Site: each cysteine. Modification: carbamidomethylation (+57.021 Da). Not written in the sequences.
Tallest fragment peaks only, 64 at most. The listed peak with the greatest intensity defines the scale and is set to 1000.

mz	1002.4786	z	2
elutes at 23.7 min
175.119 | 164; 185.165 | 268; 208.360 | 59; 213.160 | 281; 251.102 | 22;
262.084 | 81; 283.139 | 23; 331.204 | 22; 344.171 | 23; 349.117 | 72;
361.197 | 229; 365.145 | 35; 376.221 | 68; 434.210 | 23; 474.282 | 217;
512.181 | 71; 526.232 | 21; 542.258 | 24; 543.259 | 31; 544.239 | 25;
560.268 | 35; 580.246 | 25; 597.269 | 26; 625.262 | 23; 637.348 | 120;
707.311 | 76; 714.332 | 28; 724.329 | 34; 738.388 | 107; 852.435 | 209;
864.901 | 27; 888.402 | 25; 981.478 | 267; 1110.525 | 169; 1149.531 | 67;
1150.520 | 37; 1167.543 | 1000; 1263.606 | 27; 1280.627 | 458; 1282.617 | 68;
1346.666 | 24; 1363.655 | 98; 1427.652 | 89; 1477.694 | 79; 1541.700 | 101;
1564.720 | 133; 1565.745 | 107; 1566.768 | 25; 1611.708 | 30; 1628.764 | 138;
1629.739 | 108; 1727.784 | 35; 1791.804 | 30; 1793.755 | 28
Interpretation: VLYSNM[Oxidation]LGEENTYLWR
Estimated confidence: secure
PTMs: oxidation on M6
Theoretical neutral mass: 2002.9459 Da
Precursor error: -1.6 ppm
Matched intensity: 83%
Cleavages seen: 14 of 15
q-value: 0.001
Protein: Solute carrier family 25 member 3 (SLC25A3, Q00325)
Position in protein: 146-161
Organism: Homo sapiens
Measured neutral mass: 2002.943 Da
Stretches of unproven order: V1-L2
Assignments:
y1: 175.119
a2: 185.165
b2: 213.160
YS internal: 251.102
NM[Oxidation] internal: 262.084
y2-NH3: 344.171
SNM[Oxidation] internal: 349.117
y2: 361.197
YSN internal: 365.145
b3: 376.221
y3: 474.282
YSNM[Oxidation] internal: 512.181
b5-NH3: 560.268
y4: 637.348
b6-NH3: 707.311
y11 2+: 714.332
b6: 724.329
y5: 738.388
y6: 852.435
y7: 981.478
y8: 1110.525
y9-H2O: 1149.531
y9-NH3: 1150.520
y9: 1167.543
y10-NH3: 1263.606
y10: 1280.627
y11-CH4SO: 1363.655
y11: 1427.652
y12: 1541.700
y13-NH3: 1611.708
y13: 1628.764
y14: 1791.804

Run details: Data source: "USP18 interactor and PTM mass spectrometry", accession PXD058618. Species: Homo sapiens. The sample: strain: HEK293T; material: cells (immunoprecipitate gel band); extract: anti-FLAG immunoprecipitation. Cleavage enzyme: trypsin. Instrument = Q Exactive HF; fragmentation = HCD.